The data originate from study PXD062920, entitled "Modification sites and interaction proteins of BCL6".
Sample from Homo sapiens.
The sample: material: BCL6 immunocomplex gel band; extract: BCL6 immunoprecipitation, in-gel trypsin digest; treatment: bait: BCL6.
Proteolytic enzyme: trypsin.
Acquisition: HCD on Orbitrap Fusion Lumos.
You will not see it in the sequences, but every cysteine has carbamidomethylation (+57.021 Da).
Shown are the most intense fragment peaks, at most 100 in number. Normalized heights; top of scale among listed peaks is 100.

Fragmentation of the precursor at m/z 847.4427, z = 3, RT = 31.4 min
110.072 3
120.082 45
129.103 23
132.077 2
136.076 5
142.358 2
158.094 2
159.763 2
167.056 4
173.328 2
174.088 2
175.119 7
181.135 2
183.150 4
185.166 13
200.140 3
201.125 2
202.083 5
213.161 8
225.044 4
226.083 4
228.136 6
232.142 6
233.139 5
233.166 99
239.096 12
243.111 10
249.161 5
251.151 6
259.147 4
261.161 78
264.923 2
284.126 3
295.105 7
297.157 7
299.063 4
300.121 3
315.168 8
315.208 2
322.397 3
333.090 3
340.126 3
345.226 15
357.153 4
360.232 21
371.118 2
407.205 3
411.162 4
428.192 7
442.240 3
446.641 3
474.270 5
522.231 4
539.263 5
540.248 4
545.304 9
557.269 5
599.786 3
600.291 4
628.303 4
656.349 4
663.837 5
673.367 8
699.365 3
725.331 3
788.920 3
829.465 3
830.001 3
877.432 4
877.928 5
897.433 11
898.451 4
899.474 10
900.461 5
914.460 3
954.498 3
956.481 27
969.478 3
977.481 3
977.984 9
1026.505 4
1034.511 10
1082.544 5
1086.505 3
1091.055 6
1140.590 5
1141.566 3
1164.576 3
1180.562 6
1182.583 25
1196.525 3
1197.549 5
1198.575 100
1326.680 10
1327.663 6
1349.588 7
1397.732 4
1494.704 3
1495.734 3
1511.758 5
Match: FIVLNSLNQNAKP(+15.99)EGPEQAELGR [75%]; none of these [25%]
Annotation:
175.12  y1 +R
232.14  y2 +G
345.23  y3 +L
474.27  y4 +E
545.30  y5 +A
673.37  y6 +Q
899.47  y8 +PE
956.48  y9 +G
1198.58  y11 +P(+15.99)E
599.79  y11 2+
1326.68  y12 +K
663.84  y12 2+
1397.73  y13 +A
699.37  y13 2+
1511.76  y14 +N
877.43  y16 2+ +NQ
977.48  y18 2+ +SL
1034.51  y19 2+ +N
1091.06  y20 2+ +L
1140.59  y21 2+ +V
261.16  b2 +FI
360.23  b3 +V
158.09  y1-NH3
656.35  y6-NH3
1180.56  y11-H2O
1494.70  y14-NH3
1082.54  y20-NH3 2+
233.17  a2
174.09  int NS-CO
185.17  int IV-CO
200.14  int AK
201.13  int SL
202.08  int NS
213.16  int IV
228.14  int LN
243.11  int NQ
284.13  int EGP
297.16  int LNS-H2O
300.12  int P(+15.99)EG
315.17  int LNS
357.15  int NQN
428.19  int NQNA
442.24  int QNAK
120.08  imm F
877.93  y16 2+ iso1